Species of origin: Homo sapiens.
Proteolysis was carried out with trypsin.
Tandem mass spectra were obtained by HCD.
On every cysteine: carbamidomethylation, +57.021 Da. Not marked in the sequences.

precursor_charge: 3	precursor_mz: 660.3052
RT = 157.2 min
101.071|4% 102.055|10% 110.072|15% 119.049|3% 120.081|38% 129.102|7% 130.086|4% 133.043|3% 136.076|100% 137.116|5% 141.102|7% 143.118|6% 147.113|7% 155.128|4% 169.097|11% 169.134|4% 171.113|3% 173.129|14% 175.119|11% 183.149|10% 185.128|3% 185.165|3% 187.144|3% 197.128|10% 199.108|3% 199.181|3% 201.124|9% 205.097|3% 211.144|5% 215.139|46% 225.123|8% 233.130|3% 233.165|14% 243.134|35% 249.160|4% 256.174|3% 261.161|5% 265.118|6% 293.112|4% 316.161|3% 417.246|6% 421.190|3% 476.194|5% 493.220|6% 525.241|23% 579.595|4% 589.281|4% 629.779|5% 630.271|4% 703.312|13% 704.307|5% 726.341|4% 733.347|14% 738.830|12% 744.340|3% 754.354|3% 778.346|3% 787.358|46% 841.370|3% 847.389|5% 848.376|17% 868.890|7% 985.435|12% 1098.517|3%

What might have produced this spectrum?
ELYPAFCIHN(deam)GGSDLER
Probability correct: 0.99

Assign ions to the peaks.
136.076  immonium Y
215.139  a2
787.358  y14++
120.081  immonium F
243.134  b2
525.241  y14+++
848.376  y8
110.072  immonium H
733.347  y7
703.312  y12++
738.830  y13++
985.435  y9
175.119  y1
169.097  int(PA)
102.055  a1
225.123  b2-H2O
868.890  y15++
141.102  int(PA-CO)
493.220  y9++
417.246  y3
476.194  int(PAFC)
629.779  y11++
579.595  y15+++
726.341  int(PAFCIH)
589.281  int(PAFCI)
1098.517  y10
778.346  y14-H2O++
133.043  immonium C(cam)
421.190  int(FCI)